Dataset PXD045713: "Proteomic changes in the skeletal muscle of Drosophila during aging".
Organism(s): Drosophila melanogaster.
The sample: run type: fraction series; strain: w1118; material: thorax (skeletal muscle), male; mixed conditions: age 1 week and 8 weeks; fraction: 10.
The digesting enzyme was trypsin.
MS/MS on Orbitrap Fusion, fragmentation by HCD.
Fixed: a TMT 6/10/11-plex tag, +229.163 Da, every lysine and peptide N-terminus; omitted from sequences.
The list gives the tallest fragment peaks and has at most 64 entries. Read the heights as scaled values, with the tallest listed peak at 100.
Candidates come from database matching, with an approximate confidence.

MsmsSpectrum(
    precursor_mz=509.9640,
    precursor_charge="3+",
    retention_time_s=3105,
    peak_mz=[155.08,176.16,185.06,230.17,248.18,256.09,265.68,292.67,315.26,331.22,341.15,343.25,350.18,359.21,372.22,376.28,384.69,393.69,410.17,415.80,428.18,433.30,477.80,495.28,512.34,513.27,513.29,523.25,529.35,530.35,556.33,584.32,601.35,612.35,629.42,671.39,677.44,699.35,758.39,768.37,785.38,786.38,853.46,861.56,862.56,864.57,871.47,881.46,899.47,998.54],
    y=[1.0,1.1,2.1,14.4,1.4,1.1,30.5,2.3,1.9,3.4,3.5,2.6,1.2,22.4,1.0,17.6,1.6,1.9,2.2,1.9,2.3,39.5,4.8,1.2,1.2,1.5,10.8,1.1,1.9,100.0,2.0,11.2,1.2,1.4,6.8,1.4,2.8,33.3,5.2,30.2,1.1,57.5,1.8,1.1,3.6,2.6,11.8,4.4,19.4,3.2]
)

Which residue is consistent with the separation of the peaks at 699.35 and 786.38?
Peak-to-peak difference 87.03; matches serine (S), residue mass 87.03.

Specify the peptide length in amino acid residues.
11 residues.

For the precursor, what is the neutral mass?
It comes to 1526.870 Da, via (m/z − 1.00728) × 3.

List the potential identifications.
EPGADSIVPGK
Match confidence: 99%
Also possible: none close

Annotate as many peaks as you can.
155.08: internal-PG | 230.17: whole tag | 265.68: y3(2+) | 331.22: a1 | 341.15: internal-PGAD | 359.21: b1 | 376.28: y1 | 428.18: internal-PGADS | 433.30: y2 | 495.28: b3-H2O | 512.34: y3-H2O | 513.29: b3 | 530.35: y3 | 556.33: a4 | 584.32: b4 | 629.42: y4 | 699.35: b5 | 758.39: a6 | 768.37: b6-H2O | 786.38: b6 | 871.47: a7 | 881.46: b7-H2O | 899.47: b7 | 998.54: b8